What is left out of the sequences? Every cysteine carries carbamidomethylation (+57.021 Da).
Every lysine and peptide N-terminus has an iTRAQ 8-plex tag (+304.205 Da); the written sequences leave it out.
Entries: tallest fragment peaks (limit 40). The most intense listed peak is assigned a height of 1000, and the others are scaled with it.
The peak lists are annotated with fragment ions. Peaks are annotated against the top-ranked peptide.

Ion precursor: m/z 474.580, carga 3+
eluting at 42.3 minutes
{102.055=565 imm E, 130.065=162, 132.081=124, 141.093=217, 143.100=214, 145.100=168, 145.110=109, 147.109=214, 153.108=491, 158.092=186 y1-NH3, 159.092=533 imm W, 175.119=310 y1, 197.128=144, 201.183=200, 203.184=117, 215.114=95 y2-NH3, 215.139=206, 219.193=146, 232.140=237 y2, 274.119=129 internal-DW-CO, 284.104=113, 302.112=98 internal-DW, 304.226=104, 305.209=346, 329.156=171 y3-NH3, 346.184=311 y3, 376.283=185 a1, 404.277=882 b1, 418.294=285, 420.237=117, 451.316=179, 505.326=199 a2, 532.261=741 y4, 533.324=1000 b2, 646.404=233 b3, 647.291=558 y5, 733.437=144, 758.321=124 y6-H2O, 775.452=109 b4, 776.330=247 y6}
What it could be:
- VELEDWNGR [99%]
Modifications: only the fixed ones; Calculated monoisotopic mass: 1420.7253 Da; Taxon: Homo sapiens; Neutral mass: 1420.718 Da

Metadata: The sample was taken from Homo sapiens. Sample conditions: material: uterosacral ligament connective tissue. Enzyme: trypsin. Run on Q Exactive.